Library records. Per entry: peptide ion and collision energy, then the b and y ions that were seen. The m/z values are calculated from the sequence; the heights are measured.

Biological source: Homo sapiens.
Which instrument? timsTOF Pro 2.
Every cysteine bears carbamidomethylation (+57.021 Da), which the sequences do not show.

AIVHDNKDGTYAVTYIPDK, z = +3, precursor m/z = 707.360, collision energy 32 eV
```text
359.193 100 (y3)
368.697 8 (y6 2+)
472.277 45 (y4)
607.794 56 (b11 2+)
643.312 30 (b12 2+)
692.846 21 (b13 2+)
736.388 27 (y6)
743.370 28 (b14 2+)
792.899 26 (y14 2+)
835.456 34 (y7)
906.493 40 (y8)
918.942 49 (y16 2+)
1051.517 28 (b10)
1069.556 7 (y9)
1227.626 29 (y11)
```

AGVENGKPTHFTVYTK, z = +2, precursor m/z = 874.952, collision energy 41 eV
```text
411.224 100 (y3)
510.292 44 (y4)
611.340 66 (y5)
656.336 67 (b7)
753.389 85 (b8)
854.437 68 (b9)
1093.568 21 (y9)
1239.612 46 (b12)
1278.684 20 (y11)
```

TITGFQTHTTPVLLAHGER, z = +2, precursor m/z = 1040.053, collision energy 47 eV
```text
569.279 53 (y5)
795.447 55 (y7)
886.442 86 (b8)
987.489 29 (b9)
991.568 100 (y9)
1088.537 52 (b10)
1092.616 22 (y10)
1193.664 12 (y11)
1431.770 55 (y13)
```

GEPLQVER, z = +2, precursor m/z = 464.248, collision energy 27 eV
```text
403.230 78 (y3)
531.289 27 (y4)
624.335 83 (b6)
644.373 100 (y5)
741.425 82 (y6)
```

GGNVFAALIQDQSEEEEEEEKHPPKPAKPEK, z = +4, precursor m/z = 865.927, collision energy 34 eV
```text
328.162 66 (b4)
373.208 53 (y3)
475.230 54 (b5)
496.300 60 (y9 2+)
546.267 52 (b6)
617.304 69 (b7)
693.399 47 (y12 2+)
730.388 43 (b8)
822.441 91 (y14 2+)
843.472 76 (b9)
971.531 26 (b10)
991.594 43 (y9)
1124.042 100 (y19 2+)
1188.072 70 (y20 2+)
1366.156 86 (y23 2+)
```

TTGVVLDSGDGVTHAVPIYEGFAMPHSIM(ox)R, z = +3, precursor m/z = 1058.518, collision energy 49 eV
```text
203.103 46 (b2)
359.193 53 (b4)
458.261 45 (b5)
553.268 83 (y9 2+)
686.372 31 (b7)
705.847 63 (b15 2+)
727.831 83 (y12 2+)
755.381 56 (b16 2+)
756.382 64 (y6)
832.900 87 (y14 2+)
882.434 66 (y15 2+)
887.423 48 (y7)
941.981 57 (b19 2+)
945.452 55 (b10)
958.460 65 (y8)
1002.474 58 (b11)
1086.540 56 (y19 2+)
1101.542 23 (b12)
1162.550 61 (y10)
1209.586 33 (b24 2+)
1244.591 60 (y23 2+)
1291.592 36 (y11)
1302.104 32 (y24 2+)
1358.646 100 (y25 2+)
1408.181 85 (y26 2+)
1509.754 16 (b16)
```

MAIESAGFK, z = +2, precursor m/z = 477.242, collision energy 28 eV
```text
294.181 43 (y2)
351.203 100 (y3)
422.240 35 (y4)
445.212 44 (b4)
509.272 60 (y5)
603.281 60 (b6)
638.314 70 (y6)
751.398 49 (y7)
822.436 72 (y8)
```

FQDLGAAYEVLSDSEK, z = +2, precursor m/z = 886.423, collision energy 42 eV
```text
276.134 44 (b2)
276.155 21 (y2)
363.187 25 (y3)
391.161 100 (b3)
478.214 25 (y4)
504.245 49 (b4)
561.267 17 (b5)
565.246 62 (y5)
632.304 11 (b6)
678.330 38 (y6)
703.341 35 (b7)
777.399 35 (y7)
866.404 13 (b8)
906.441 43 (y8)
995.447 27 (b9)
1069.505 26 (y9)
1094.515 18 (b10)
1140.542 48 (y10)
1207.599 16 (b11)
1211.579 10 (y11)
1268.600 9 (y12)
1381.685 14 (y13)
1496.690 23 (b14)
1496.712 16 (y14)
```

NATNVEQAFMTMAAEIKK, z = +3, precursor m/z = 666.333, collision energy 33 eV
```text
388.292 78 (y3)
401.178 32 (b4)
500.246 23 (b5)
511.772 100 (y9 2+)
585.307 45 (y10 2+)
588.372 29 (y5)
659.409 21 (y6)
684.854 32 (y12 2+)
749.376 31 (y13 2+)
790.449 60 (y7)
798.910 51 (y14 2+)
828.385 35 (b8)
855.931 81 (y15 2+)
891.497 75 (y8)
906.455 45 (y16 2+)
975.453 32 (b9)
1022.537 41 (y9)
1169.606 45 (y10)
```